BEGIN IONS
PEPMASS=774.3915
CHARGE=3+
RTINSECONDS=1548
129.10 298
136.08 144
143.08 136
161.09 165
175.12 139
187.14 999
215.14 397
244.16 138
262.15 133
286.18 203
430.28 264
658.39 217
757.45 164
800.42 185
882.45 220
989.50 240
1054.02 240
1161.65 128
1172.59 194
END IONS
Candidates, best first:
1) TLETNYGELKDNDAVIDAAIR	very likely, 90%
Mods: none; Molecular formula: C99H161N27O37; Calculated mass: 2320.1547 Da; Precursor error: -0.9 ppm; Intensity explained: 72%; Neutral mass: 2320.153 Da; Order not fixed by the main ion series: T1-L2, T4-Y6, G7-K10, D11-A14, I16-D17, A18-I20
Fragment annotation: imm. Y 136.08; int. AA 143.08; y1 175.12; a2 187.14; b2 215.14; y4 430.28; y6 658.39; y7 757.45; y15^2 800.42; y18^2 989.50; y19^2 1054.02; y11 1172.59

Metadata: The sample: material: biological traces on historical clothing; extract: SDS-PAGE single band, trypsin digest. Digest: trypsin. The experiment used Orbitrap Astral as its mass spectrometer.